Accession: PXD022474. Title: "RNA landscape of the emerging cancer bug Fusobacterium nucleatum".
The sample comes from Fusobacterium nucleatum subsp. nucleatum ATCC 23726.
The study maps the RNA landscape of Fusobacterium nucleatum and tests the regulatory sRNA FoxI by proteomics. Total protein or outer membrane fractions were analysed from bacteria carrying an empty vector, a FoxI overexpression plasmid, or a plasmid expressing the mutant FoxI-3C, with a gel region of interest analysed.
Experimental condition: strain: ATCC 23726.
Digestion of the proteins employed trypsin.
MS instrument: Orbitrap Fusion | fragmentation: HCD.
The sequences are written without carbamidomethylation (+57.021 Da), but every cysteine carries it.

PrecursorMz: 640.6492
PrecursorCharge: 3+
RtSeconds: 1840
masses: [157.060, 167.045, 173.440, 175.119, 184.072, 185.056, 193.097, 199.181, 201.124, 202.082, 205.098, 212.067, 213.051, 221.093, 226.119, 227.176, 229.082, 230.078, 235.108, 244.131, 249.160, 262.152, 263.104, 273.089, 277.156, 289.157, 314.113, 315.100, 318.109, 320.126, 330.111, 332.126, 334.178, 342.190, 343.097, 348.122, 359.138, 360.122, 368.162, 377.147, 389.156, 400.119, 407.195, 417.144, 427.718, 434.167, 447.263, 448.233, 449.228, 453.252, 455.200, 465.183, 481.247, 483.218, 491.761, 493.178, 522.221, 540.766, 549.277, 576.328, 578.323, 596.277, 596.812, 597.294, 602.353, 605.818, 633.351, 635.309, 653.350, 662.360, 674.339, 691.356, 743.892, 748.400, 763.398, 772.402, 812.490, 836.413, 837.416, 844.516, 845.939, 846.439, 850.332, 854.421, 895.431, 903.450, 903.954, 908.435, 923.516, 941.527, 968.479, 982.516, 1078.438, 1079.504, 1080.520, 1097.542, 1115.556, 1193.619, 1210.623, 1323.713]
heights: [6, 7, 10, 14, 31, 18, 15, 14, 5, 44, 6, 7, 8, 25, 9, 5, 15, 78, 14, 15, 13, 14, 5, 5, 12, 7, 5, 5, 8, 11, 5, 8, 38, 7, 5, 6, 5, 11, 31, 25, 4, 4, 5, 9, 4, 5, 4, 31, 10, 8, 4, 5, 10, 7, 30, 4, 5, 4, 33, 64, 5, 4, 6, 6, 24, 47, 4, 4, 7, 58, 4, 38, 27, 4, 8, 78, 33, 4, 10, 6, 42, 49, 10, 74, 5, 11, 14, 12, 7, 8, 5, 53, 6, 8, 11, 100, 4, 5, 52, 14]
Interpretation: NDFGYLIDKYDKWSR - uncertain or NDFGYIIDKYDKWSR - uncertain
I/L variants: identical fragment masses.
Assigned peaks (first sequence): 175.119 -> y1, 193.097 -> internal GY-CO, 199.181 -> internal LI-CO, 202.082 -> a2, 205.098 -> internal FG, 212.067 -> b2-H2O, 213.051 -> b2-NH3, 221.093 -> internal GY, 227.176 -> internal LI, 230.078 -> b2, 235.108 -> internal DF-CO, 244.131 -> internal DK, 249.160 -> internal YL-CO, 262.152 -> y2, 263.104 -> internal DF, 277.156 -> internal YL, 320.126 -> internal DFG, 334.178 -> internal GYL, 359.138 -> b3-H2O, 360.122 -> b3-NH3, 368.162 -> internal FGY, 377.147 -> b3, 407.195 -> internal DKY, 417.144 -> b4-NH3, 427.718 -> y6 2+, 434.167 -> b4, 447.263 -> internal GYLI, 448.233 -> y3, 481.247 -> internal FGYL, 491.761 -> y7 2+, 522.221 -> internal DKYD, 540.766 -> y8-NH3 2+, 549.277 -> y8 2+, 576.328 -> y4, 596.812 -> y9-H2O 2+, 605.818 -> y9 2+, 653.350 -> y10-H2O 2+, 662.360 -> y10 2+, 691.356 -> y5, 743.892 -> y11 2+, 763.398 -> y12-H2O 2+, 772.402 -> y12 2+, 836.413 -> y6-H2O, 837.416 -> y13-NH3 2+, 845.939 -> y13 2+, 846.439 -> y13 2+ isotope, 854.421 -> y6, 903.450 -> y14 2+, 903.954 -> y14 2+ isotope, 982.516 -> y7, 1080.520 -> y8-NH3, 1097.542 -> y8, 1210.623 -> y9, 1323.713 -> y10